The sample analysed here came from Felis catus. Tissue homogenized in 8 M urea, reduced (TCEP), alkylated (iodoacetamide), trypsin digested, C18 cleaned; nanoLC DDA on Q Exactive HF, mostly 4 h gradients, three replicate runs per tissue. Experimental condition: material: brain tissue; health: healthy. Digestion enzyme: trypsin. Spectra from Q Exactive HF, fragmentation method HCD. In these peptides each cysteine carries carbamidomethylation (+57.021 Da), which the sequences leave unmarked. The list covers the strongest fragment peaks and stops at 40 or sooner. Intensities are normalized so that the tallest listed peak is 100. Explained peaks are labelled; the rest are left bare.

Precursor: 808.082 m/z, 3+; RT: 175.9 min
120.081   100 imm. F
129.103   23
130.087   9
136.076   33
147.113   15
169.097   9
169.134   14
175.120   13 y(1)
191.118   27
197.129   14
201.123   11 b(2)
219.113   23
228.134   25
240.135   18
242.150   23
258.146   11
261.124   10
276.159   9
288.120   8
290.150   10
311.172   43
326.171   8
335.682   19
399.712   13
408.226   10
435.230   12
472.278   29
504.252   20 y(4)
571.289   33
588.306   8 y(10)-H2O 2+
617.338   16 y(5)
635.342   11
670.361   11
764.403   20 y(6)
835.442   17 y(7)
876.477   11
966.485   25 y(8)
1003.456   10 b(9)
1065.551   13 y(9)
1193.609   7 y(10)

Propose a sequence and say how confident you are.
ISLNCSQEALLQVMAFLSQNR (confidence 99%)